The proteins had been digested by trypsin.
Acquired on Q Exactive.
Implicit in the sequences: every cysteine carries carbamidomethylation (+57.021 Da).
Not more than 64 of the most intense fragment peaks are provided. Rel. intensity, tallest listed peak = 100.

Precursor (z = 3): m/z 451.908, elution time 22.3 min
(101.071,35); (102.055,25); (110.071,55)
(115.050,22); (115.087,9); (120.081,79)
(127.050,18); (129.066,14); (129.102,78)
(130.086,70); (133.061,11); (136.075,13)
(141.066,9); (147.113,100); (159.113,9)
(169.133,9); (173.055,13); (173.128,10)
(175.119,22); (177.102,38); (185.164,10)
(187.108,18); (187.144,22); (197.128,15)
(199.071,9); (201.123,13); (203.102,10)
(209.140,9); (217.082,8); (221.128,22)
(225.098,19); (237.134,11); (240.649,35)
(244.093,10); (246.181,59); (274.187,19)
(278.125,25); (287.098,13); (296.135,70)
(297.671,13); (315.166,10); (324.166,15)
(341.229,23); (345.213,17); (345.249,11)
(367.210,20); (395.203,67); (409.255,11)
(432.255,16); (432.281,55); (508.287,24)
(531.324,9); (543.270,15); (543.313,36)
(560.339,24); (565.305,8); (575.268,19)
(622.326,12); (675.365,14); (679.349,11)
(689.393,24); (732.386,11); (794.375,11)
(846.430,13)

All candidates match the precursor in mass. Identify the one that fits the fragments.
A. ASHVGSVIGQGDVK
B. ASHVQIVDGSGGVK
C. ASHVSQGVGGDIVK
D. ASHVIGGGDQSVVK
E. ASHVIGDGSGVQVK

D = ASHVIGGGDQSVVK. Ion types: b and y; matched: 4 for A, 4 for B, 4 for C, 16 for D and 7 for E.

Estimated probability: 0.99
Labelled peaks:
101.071: Imm-Q
110.071: Imm-H
115.050: int GG
129.102: y(1)-H2O
130.086: y(1)-NH3
141.066: b(2)-H2O
147.113: y(1)
159.113: int SV-CO
173.055: int GD
173.128: y(3)^2
187.108: int SV
209.140: int HV-CO
225.098: int SH
237.134: int HV
244.093: int DQ
246.181: y(2)
278.125: b(3)-H2O
287.098: int GGGD
296.135: b(3)
315.166: int QSV
324.166: int SHV
345.249: y(3)
367.210: a(4)
395.203: b(4)
432.281: y(4)
508.287: b(5)
543.313: y(5)-NH3
560.339: y(5)
565.305: b(6)
622.326: b(7)
675.365: y(6)
679.349: b(8)
732.386: y(7)
794.375: b(9)
846.430: y(9)